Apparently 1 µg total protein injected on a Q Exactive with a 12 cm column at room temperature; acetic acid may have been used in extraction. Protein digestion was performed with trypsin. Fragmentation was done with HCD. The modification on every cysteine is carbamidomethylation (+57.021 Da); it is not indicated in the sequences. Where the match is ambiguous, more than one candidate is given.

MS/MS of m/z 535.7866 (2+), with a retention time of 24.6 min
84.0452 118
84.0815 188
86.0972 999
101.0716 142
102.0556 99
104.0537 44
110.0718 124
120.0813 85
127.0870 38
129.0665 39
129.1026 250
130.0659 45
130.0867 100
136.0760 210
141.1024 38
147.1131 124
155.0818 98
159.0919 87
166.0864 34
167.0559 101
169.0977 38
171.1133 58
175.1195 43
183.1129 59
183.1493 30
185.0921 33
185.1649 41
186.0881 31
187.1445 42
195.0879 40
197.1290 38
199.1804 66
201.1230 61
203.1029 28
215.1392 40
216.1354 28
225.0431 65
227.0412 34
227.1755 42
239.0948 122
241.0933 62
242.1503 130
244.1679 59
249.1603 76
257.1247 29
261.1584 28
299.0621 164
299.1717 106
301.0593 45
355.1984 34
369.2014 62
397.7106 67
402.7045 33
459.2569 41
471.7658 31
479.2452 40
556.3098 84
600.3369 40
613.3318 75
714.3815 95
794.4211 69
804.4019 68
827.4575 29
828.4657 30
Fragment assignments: 147.1131 y1 +K, 244.1679 y2 +P, 600.3369 y5 +LDQ, 369.2014 y6(2+) +H, 794.4211 y7 +G, 397.7106 y7(2+), 479.2452 y8(2+) +Y, 129.1026 y1-H2O, 130.0867 y1-NH3, 355.1984 y3-NH3, 249.1603 a2, 84.0452 immonium Q-NH3, 84.0815 immonium K-NH3, 86.0972 immonium L/I, 101.0716 immonium Q, 110.0718 immonium H, 136.0760 immonium Y
Call: LYGHLDQPK
Confidence: fairly confident, 90%
Molecular formula: C49H75N13O14
Calculated mass: 1069.5556 Da
Mass error: +2.8 ppm
Precursor neutral mass: 1069.559 Da
Residues whose order the peaks leave open: L5-Q7